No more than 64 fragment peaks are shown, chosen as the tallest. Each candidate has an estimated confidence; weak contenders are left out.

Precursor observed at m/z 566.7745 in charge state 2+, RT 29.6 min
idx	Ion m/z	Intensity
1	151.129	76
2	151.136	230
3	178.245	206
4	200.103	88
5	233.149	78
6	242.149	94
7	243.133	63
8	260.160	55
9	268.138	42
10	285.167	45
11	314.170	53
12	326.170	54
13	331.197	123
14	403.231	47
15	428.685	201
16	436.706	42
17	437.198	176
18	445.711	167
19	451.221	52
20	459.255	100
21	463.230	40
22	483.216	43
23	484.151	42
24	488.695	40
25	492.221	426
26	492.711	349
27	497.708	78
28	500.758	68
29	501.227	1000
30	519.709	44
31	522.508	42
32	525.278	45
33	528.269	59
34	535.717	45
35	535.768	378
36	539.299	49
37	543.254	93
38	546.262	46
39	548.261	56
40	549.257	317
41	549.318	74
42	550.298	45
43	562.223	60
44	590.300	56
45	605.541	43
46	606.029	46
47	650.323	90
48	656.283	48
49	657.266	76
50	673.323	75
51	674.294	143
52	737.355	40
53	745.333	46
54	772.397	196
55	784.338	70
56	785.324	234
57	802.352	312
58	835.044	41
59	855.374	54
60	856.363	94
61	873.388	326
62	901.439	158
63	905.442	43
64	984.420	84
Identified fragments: b8++ 501.227; b8-H2O++ 492.221; b8-NH3++ 492.711; b7 873.388; b6 802.352; b6-NH3 785.324; b7-NH3++ 428.685; b7++ 437.198; b5 674.294; y3 331.197; y4 459.255; y2-H2O 242.149; b7-NH3 856.363; b4 543.254; internal QA 200.103; b8-NH3 984.420; b5-NH3 657.266; b6-H2O 784.338; y2-NH3 243.133; y5 590.300; y2 260.160; b7-H2O 855.374; y3-NH3 314.170; b5-H2O 656.283; b2 285.167; b2-NH3 268.138
Proposed peptides:
1) QREEMQAQL - confident, 99%
Molecular formula: C45H77N15O17S; Theoretical neutral mass: 1131.5343 Da; Precursor error: +0.2 ppm; Intensity explained: 57%; Bond coverage: 6 of 8; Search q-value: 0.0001; From protein: SUN domain-containing protein 2 (SUN2, Q9UH99); Protein's organism: Homo sapiens; Neutral mass: 1131.534 Da; Residues whose order the peaks leave open: Q1-R2

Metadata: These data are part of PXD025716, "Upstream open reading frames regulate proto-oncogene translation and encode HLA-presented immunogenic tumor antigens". Derived from Homo sapiens. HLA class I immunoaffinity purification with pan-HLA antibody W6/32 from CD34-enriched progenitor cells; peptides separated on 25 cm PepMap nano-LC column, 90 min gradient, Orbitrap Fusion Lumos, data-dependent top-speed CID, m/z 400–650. Recorded for this sample: material: CD34-enriched hematopoietic progenitor cells from mobilized blood; clinical group: benign (no hematological malignancy); extract: HLA class I peptides (W6/32 immunoaffinity); method: nano-LC-MS/MS, Orbitrap Fusion Lumos, CID, positive. No protease was added before measurement. Fragmentation mode: CID.